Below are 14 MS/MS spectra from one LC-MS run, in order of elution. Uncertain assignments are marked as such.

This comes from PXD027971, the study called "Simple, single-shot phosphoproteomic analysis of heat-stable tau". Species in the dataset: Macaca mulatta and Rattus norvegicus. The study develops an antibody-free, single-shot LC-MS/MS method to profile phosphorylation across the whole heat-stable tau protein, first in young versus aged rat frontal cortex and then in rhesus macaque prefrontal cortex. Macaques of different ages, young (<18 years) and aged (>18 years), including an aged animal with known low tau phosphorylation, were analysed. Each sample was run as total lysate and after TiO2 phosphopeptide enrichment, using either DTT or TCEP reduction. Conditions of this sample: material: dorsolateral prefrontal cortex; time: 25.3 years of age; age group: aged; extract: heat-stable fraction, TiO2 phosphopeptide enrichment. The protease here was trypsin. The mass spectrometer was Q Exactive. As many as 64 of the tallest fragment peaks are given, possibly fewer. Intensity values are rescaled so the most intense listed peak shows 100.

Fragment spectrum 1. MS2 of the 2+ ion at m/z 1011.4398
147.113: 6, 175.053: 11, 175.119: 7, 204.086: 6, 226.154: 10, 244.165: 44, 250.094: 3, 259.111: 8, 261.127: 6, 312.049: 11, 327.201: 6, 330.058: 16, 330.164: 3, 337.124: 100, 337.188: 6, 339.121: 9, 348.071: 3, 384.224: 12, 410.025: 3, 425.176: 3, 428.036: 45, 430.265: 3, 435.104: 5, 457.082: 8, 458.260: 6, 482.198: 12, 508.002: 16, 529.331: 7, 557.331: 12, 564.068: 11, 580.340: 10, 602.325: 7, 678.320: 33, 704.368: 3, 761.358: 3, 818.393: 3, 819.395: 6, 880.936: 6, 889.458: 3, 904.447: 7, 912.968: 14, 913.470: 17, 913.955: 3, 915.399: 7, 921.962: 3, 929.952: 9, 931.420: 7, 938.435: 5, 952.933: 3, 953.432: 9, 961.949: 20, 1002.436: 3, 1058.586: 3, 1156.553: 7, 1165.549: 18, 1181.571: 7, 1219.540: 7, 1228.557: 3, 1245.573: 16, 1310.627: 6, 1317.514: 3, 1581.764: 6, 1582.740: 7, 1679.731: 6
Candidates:
1. KTEVVM[Oxidation]N[Deamidated]S[Phospho]QQTPVGT[Phospho]PK as its M+1 isotope | fair
2. KTEVVM[Oxidation]NS[Phospho]Q[Deamidated]QTPVGT[Phospho]PK as its M+1 isotope | speculative
3. KTEVVM[Oxidation]NS[Phospho]QQ[Deamidated]TPVGT[Phospho]PK as its M+1 isotope | speculative
Peak identities, assuming the first:
147.11 y1
226.15 y2-H2O
244.17 y2
327.20 y3-H3PO4
330.16 TEV internal
384.22 y4-H3PO4
425.18 y3
430.27 a4
458.26 b4
482.20 y4
529.33 a5
557.33 b5
580.34 y6-H3PO4
678.32 y6
704.37 b6
761.36 y7-H2O
819.40 b7
961.95 precursor-H3PO4++
1002.44 precursor-NH3++
1219.54 y11-H3PO4
1245.57 b11-H3PO4
1317.51 y11
1679.73 b15-H3PO4

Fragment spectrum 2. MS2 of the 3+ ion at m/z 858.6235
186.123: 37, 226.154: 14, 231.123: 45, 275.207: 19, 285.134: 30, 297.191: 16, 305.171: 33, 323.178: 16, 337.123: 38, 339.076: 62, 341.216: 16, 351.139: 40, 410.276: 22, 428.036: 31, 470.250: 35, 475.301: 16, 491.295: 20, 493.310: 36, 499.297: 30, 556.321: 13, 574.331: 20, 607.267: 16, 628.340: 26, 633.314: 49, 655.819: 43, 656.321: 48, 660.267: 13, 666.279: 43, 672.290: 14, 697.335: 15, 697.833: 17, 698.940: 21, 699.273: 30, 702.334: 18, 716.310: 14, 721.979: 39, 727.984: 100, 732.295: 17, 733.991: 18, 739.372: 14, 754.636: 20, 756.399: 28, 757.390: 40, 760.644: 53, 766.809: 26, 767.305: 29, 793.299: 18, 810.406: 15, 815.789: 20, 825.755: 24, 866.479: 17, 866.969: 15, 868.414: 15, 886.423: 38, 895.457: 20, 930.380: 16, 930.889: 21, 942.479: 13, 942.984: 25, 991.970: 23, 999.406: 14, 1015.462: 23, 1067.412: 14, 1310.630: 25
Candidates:
1. GKHFYS[Phospho]S[Phospho]S[Phospho]ES[Phospho]EEEEESHKK | firm
Order taken from the database: G1-K2, S6-E11, S16-H17
Peak identities:
186.12 b2
275.21 y2
305.17 b3-H2O
323.18 b3
470.25 b4
499.30 y4
607.27 y10-H3PO4++
628.34 y5
633.31 b5
702.33 b6-H3PO4
739.37 y6-H2O
868.41 y7-H2O
886.42 y7
1015.46 y8

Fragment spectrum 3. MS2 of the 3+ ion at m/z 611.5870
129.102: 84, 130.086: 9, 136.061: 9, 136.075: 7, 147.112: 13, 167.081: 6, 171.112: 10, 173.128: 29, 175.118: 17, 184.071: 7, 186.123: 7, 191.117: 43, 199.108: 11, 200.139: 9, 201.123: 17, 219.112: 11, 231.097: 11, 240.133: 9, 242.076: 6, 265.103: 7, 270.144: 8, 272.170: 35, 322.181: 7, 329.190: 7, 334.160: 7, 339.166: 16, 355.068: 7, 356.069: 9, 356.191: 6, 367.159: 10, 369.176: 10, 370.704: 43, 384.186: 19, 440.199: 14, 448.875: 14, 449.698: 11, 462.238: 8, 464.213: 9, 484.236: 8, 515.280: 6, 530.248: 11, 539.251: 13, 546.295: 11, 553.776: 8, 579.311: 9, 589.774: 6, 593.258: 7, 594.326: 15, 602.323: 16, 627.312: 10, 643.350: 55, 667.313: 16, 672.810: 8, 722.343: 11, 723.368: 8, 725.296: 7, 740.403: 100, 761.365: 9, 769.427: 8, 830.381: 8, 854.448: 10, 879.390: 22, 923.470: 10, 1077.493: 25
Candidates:
1. AFGDS[Phospho]PTPTPDHEEPR | good
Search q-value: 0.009; Order taken from the database: A1-F2, G3-P6, P8-T9, P10-D11
Peak identities:
175.12 y1
191.12 a2
219.11 b2
272.17 y2
334.16 y5++
384.19 y3-NH3
440.20 y7++
530.25 y4
539.25 y9++
589.77 y10++
667.31 y5
672.81 y12-H3PO4++
879.39 y7
1077.49 y9

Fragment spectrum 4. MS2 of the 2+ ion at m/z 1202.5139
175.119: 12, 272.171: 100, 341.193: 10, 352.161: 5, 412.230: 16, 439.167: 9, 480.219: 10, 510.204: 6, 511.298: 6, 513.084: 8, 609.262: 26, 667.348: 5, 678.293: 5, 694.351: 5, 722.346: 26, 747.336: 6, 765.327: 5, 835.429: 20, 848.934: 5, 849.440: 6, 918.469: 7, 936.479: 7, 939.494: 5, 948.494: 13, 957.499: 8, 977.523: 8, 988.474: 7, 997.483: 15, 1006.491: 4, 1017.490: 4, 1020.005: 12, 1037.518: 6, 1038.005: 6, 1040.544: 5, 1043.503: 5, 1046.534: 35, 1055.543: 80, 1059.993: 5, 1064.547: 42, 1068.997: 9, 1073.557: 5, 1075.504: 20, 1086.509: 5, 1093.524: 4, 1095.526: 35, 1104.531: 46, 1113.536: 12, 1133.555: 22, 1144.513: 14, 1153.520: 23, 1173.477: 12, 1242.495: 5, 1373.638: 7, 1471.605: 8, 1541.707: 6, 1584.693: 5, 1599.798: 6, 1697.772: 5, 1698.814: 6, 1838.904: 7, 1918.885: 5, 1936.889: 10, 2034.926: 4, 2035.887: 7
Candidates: no reliable match

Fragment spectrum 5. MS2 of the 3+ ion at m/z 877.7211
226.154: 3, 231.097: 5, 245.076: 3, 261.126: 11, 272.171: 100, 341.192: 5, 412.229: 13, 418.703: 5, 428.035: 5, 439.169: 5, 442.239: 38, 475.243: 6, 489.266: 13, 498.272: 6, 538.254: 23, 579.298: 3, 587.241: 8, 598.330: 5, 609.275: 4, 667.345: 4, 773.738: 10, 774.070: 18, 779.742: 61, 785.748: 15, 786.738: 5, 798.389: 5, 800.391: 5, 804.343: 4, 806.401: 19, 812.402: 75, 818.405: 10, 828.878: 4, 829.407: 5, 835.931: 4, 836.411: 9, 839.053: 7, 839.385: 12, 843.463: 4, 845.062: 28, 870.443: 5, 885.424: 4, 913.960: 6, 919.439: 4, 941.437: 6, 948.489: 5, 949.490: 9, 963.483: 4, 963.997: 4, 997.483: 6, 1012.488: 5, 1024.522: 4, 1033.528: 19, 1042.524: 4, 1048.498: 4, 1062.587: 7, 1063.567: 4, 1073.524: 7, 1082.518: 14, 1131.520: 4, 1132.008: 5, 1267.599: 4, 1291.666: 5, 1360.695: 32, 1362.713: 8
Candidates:
1. ARVDHGAEIITQS[Phospho]PGRS[Phospho]SVAS[Phospho]PR | good
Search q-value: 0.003; Order taken from the database: A1-D4, G6-E8, I10-Q12, P14-S18, V19-A20, P22-R23
Peak identities:
272.17 y2
341.19 y3-H3PO4
412.23 y4-H3PO4
418.70 b8++
439.17 y3
442.24 b4
475.24 b9++
538.25 y10-H3PO4++
579.30 b5
587.24 y10++
598.33 y6-H3PO4
609.28 y5
835.93 b16-H3PO4++
836.41 b8
845.06 precursor-H3PO4+++
919.44 b17-H3PO4++
949.49 b9
1012.49 b19-H3PO4++
1131.52 b21-H3PO4++
1291.67 b12
1360.70 b13-H3PO4

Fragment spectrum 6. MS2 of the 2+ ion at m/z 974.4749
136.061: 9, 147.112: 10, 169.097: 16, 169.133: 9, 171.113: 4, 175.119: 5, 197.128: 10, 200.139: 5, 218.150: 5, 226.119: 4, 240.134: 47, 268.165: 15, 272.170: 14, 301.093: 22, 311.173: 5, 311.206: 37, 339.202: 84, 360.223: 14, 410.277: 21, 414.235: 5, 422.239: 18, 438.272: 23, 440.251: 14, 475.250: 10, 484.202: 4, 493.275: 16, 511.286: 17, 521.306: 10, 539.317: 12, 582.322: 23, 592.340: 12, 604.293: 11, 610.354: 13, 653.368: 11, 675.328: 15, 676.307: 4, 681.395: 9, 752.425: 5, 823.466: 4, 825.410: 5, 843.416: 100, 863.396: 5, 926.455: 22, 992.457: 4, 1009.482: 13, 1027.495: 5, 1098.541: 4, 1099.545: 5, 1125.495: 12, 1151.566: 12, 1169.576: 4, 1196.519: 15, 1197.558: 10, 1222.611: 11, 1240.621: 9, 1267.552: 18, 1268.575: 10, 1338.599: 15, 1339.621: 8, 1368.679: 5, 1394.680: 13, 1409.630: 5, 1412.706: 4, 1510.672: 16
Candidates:
1. VPAAVTAAAATT[Phospho]PAAEDAAAK | good
Order taken from the database: V1-P2, T11-T12, P13-A14
Peak identities:
147.11 y1
169.10 PA internal
169.13 a2
171.11 AV internal
197.13 b2
200.14 y2-H2O
218.15 y2
240.13 PAA internal
268.17 b3
311.21 a4
339.20 b4
360.22 y4
410.28 a5
438.27 b5
440.25 PAAVT internal
475.25 y5
484.20 PAAED internal
511.29 PAAVTA internal
521.31 b6-H2O
539.32 b6
592.34 b7-H2O
604.29 y6
610.35 b7
675.33 y7
681.40 b8
752.43 b9
823.47 b10
825.41 y9-H2O
843.42 y9
926.46 y10-H3PO4
1027.50 y11-H3PO4
1098.54 y12-H3PO4
1099.55 y12-H3PO4 isotope
1169.58 y13-H3PO4
1196.52 y12
1240.62 y14-H3PO4
1267.55 y13
1338.60 y14
1409.63 y15
1412.71 y16-H3PO4
1510.67 y16

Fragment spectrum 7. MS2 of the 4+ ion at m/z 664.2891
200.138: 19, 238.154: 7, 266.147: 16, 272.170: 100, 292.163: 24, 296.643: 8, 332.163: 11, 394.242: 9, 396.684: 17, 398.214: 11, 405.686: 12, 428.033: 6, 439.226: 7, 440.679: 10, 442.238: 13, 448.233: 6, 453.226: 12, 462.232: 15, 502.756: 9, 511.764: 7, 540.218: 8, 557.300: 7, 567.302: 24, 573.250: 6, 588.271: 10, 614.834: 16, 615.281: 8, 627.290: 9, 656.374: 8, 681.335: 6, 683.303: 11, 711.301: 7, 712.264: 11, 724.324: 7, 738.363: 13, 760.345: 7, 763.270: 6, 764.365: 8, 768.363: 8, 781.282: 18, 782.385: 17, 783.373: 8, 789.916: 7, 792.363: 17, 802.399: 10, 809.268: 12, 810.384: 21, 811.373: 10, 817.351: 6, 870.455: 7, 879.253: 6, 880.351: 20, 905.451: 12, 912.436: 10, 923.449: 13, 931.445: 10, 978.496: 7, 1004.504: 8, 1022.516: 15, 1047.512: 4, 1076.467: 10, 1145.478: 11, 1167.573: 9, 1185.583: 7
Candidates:
1. AKTDHGAEIVYKS[Phospho]PVVS[Phospho]GDTS[Phospho]PR | good
Order taken from the database: A1-K2, T3-A7, K12-V16, G18-D19, T20-S21, P22-R23
Peak identities:
200.14 b2
272.17 y2
292.16 YK internal
296.64 b6-H2O++
332.16 b7-H2O++
396.68 b8-H2O++
405.69 b8++
440.68 y8-H3PO4++
442.24 y4-H3PO4
453.23 b9-H2O++
462.23 b9++
502.76 b10-H2O++
511.76 b10++
540.22 y4
681.34 b7
712.26 y6
781.28 y7-H3PO4
789.92 b15-H3PO4++
792.36 b8-H2O
810.38 b8
817.35 y14-H3PO4++
879.25 y7
880.35 y8-H3PO4
905.45 b9-H2O
923.45 b9
1004.50 b10-H2O
1022.52 b10
1076.47 y10-H3PO4
1167.57 b11-H2O
1185.58 b11

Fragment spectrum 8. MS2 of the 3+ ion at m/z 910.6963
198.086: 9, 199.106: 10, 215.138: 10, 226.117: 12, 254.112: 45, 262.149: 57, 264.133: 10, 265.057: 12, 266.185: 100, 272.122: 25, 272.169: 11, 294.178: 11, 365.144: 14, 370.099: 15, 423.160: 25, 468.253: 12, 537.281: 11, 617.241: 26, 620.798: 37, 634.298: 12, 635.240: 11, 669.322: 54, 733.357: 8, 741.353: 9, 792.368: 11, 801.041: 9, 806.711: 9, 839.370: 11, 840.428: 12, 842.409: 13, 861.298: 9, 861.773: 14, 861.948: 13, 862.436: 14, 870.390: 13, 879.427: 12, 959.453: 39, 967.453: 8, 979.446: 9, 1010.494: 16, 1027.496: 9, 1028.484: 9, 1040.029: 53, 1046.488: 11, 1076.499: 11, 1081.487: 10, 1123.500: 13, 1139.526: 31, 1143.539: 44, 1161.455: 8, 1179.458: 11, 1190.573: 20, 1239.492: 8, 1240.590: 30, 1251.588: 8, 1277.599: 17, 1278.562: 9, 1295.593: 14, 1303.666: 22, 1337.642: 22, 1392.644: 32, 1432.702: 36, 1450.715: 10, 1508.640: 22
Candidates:
1. ERS[Phospho]LS[Phospho]PKS[Phospho]TS[Phospho]PPPSPEVWADSR | tentative
2. ERSLS[Phospho]PKS[Phospho]T[Phospho]S[Phospho]PPPSPEVWADSR | speculative
3. ERS[Phospho]LS[Phospho]PKST[Phospho]S[Phospho]PPPSPEVWADSR | speculative
4. ERS[Phospho]LS[Phospho]PKS[Phospho]T[Phospho]SPPPSPEVWADSR | speculative
These differ only in where the modification sits.
Peak identities, assuming the first:
262.15 y2
468.25 b4-H3PO4
620.80 y11++
634.30 y5
669.32 y12++
733.36 y6
959.45 y8
1028.48 y9-H2O
1046.49 y9
1143.54 y10
1240.59 y11
1337.64 y12

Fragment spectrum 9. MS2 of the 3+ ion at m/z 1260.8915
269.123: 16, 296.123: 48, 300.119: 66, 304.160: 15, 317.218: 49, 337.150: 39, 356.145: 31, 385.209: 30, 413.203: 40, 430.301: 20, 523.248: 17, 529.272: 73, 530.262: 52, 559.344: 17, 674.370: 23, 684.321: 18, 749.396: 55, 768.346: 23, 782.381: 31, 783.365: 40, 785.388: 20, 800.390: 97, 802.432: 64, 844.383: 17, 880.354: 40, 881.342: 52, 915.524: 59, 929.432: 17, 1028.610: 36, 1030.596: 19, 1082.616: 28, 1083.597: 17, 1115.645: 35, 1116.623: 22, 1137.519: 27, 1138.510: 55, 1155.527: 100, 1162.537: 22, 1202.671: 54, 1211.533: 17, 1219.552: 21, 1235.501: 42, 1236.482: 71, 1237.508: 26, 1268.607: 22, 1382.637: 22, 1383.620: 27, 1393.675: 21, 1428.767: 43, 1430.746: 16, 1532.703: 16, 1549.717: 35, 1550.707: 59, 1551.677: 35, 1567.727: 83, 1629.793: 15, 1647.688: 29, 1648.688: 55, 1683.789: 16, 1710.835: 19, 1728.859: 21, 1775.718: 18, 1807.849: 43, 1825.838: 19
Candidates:
1. EPQPSPPAQETGYSTLAQS[Phospho]YPSDLPEEPSSPQER as its M+1 isotope | speculative
2. EPQPSPPAQETGYSTLAQSY[Phospho]PSDLPEEPSSPQER as its M+1 isotope | speculative
3. EPQPS[Phospho]PPAQETGYSTLAQSYPSDLPEEPSSPQER as its M+1 isotope | speculative
4. EPQPSPPAQETGYSTLAQSYPS[Phospho]DLPEEPSSPQER as its M+1 isotope | speculative
These differ only in where the modification sits.
Peak identities, assuming the first:
300.12 PSD internal
304.16 y2
337.15 b3-H2O
356.15 PEE internal
413.20 PSDL internal
523.25 PPAQE internal
529.27 y4
782.38 y7-H2O
783.37 y7-NH3
800.39 y7
929.43 y8
1137.52 y10-H2O
1138.51 y10-NH3
1155.53 y10
1162.54 b11
1219.55 b12
1268.61 y11
1382.64 b13
1383.62 y12
1549.72 y14-H2O
1550.71 y14-NH3
1567.73 y14
1683.79 b16
1825.84 y33++

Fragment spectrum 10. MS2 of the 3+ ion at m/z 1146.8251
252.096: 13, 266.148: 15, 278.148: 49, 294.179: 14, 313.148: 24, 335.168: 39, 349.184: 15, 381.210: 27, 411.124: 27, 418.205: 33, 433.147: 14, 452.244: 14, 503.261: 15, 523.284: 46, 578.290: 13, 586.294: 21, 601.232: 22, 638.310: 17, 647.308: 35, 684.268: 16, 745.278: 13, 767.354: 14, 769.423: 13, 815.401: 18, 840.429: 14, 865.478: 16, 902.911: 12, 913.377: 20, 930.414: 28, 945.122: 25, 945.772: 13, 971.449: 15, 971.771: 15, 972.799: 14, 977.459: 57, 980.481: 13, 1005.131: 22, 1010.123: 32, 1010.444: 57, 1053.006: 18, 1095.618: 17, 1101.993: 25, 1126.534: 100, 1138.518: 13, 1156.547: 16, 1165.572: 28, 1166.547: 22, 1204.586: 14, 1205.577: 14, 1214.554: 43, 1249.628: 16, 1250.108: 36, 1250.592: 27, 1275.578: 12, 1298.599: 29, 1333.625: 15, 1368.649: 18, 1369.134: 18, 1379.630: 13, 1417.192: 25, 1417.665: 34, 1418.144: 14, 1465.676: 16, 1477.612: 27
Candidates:
1. TQT[Phospho]PPAS[Phospho]PAPQPTEERLPSS[Phospho]PVYEDAASFK | tentative
2. T[Phospho]QTPPAS[Phospho]PAPQPTEERLPSS[Phospho]PVYEDAASFK | tentative
3. TQT[Phospho]PPAS[Phospho]PAPQPTEERLPS[Phospho]SPVYEDAASFK | speculative
4. T[Phospho]QTPPAS[Phospho]PAPQPTEERLPS[Phospho]SPVYEDAASFK | speculative
These differ only in where the modification sits.
Protein: Src substrate cortactin (CTTN, A0A1D5RDP4)
Peak identities, assuming the first:
266.15 PPA internal
294.18 y2
313.15 b3-H3PO4
381.21 y3
411.12 b3
433.15 PPAS[Phospho] internal
452.24 y4
523.28 y5
578.29 b6-H3PO4
601.23 PPAS[Phospho]PA internal
638.31 y6
767.35 y7
913.38 b9-H3PO4
930.41 y8
1053.01 y19-H3PO4++
1101.99 y19++
1126.53 y10
1214.55 y21++
1298.60 y23++
1379.63 y13-H3PO4
1465.68 y27-H3PO4++
1477.61 y13

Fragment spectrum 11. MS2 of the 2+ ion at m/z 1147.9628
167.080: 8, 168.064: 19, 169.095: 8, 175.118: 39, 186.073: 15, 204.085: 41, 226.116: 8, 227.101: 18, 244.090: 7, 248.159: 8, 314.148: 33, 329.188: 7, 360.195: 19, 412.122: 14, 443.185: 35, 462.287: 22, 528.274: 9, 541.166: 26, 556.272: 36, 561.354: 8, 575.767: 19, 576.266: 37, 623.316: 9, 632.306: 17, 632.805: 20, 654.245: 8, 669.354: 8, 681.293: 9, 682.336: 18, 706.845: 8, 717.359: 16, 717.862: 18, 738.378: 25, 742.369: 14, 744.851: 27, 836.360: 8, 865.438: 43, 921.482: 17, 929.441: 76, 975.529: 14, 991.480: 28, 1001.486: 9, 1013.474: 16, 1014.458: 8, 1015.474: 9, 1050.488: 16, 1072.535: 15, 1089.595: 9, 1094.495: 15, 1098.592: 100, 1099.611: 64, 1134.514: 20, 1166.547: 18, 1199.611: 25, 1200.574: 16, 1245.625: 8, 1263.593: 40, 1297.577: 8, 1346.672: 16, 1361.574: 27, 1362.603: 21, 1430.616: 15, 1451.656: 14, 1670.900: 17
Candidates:
1. S[Phospho]PFEIIS[Phospho]PPAS[Phospho]PPEM[Oxidation]VGQR | fair
2. S[Phospho]PFEIIS[Phospho]PPAS[Phospho]P[Oxidation]PEMVGQR | speculative
3. S[Phospho]PFEIIS[Phospho]PPAS[Phospho]PP[Oxidation]EMVGQR | speculative
These differ only in where the modification sits.
Peak identities, assuming the first:
167.08 b2-H3PO4
175.12 y1
314.15 b3-H3PO4
360.20 y3
412.12 b3
443.19 b4-H3PO4
541.17 b4
556.27 b5-H3PO4
632.31 y12-H3PO4++
632.81 y12-H3PO4++ isotope
654.25 b5
669.35 b6-H3PO4
681.29 y12++
865.44 y8-CH4SO
929.44 y8
1015.47 y18-H3PO4++
1166.55 y11-H3PO4
1263.59 y12-H3PO4
1297.58 y12-CH4SO
1361.57 y12

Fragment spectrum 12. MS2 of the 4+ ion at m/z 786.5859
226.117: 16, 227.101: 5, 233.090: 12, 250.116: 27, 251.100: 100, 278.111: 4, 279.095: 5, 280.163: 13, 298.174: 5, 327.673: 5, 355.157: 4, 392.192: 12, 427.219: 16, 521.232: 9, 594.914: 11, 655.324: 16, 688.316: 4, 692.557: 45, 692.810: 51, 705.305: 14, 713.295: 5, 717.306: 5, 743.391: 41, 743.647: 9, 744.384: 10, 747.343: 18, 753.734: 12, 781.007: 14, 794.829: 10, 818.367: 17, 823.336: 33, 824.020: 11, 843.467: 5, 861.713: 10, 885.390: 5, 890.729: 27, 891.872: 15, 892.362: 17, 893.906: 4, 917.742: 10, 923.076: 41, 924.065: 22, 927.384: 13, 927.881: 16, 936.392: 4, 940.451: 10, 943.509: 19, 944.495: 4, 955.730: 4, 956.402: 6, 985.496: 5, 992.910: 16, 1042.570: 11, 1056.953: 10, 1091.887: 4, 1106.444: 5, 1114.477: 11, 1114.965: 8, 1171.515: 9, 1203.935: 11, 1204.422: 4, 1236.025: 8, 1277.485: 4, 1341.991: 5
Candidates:
1. NYPSLELDKMAHGYGEES[Phospho]EEERGHER as its M+1 isotope | fair
Peak identities:
250.12 a2
278.11 b2
327.67 y5++
392.19 y6++
521.23 y8++
713.30 y12-H3PO4++
794.83 y13-H3PO4++
823.34 y14-H3PO4++
891.87 y15-H3PO4++
927.38 y16-H3PO4++
927.88 y16-H3PO4++ isotope
955.73 y24+++
992.91 y17-H3PO4++
1056.95 y18-H3PO4++
1114.48 y19-H3PO4++

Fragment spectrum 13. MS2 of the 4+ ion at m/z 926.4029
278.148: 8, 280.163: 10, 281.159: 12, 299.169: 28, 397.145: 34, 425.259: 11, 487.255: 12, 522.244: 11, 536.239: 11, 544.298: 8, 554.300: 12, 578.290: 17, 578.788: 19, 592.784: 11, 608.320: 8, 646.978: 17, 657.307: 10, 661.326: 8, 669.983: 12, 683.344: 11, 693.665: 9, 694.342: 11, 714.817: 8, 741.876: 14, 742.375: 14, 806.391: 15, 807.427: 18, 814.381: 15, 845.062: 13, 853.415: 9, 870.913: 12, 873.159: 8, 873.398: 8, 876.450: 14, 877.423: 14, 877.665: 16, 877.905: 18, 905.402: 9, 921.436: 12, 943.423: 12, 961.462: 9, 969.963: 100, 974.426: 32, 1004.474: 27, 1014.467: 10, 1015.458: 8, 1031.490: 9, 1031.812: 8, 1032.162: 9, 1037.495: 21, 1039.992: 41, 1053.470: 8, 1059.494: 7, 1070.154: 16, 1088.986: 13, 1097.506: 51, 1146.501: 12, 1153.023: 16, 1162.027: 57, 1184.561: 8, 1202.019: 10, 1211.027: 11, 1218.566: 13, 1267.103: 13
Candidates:
1. S[Phospho]KTPPSNLS[Phospho]PIEDAS[Phospho]PTEELRQAAEMEELHR | fair
2. SKT[Phospho]PPSNLS[Phospho]PIEDAS[Phospho]PTEELRQAAEMEELHR | speculative
These differ only in where the modification sits.
Peak identities, assuming the first:
299.17 b3-H3PO4
397.15 b3
425.26 y3
536.24 b10-H3PO4++
554.30 y4
592.78 b11-H3PO4++
646.98 y16+++
657.31 b12-H3PO4++
683.34 y5
694.34 b7-H3PO4
714.82 b13-H3PO4++
741.88 y12++
742.38 y12++ isotope
806.39 y13++
807.43 b8-H3PO4
814.38 y6
870.91 y14++
905.40 b8
921.44 y15++
943.42 y7
961.46 y16-NH3++
969.96 y16++
974.43 b9-H3PO4
1004.47 y17-H3PO4++
1014.47 y8
1039.99 y18-H3PO4++
1053.47 y17++
1088.99 y18++
1097.51 y19-H3PO4++
1146.50 y19++
1162.03 y20-H3PO4++
1184.56 b11-H3PO4
1202.02 y20-H2O++
1211.03 y20++
1218.57 y21-H3PO4++
1267.10 y22-H3PO4++

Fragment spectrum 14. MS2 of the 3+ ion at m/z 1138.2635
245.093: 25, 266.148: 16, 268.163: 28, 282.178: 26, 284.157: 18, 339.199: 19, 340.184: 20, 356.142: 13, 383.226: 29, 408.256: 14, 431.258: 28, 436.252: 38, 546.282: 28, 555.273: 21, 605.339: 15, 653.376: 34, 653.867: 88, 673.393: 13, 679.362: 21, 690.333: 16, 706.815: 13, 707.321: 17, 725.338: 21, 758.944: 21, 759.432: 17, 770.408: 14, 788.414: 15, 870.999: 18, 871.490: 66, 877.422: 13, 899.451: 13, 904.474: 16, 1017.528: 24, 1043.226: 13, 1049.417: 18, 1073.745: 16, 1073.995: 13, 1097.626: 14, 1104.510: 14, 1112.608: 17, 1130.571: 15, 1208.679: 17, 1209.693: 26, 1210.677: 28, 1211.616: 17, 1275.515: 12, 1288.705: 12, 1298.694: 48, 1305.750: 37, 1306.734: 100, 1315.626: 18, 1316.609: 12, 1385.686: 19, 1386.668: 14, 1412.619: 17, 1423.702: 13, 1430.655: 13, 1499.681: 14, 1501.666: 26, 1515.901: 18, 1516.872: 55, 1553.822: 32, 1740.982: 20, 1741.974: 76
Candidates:
1. GIPLAT[Phospho]GDTSPEPELLPGAPLPPPKEVIN[Deamidated]GNIK | fair
Peak identities:
268.16 b3
282.18 PLA internal
339.20 LPGA internal
340.18 PEL internal
356.14 EPE internal
431.26 y4
436.25 PGAPL internal
546.28 y5
605.34 y11++
653.87 y12++
679.36 PEPELL internal
690.33 b7
758.94 y14++
871.49 y17++
1097.63 y21++
1209.69 y11
1210.68 y23++
1288.71 y12-H2O
1306.73 y12
1516.87 y14
1741.97 y17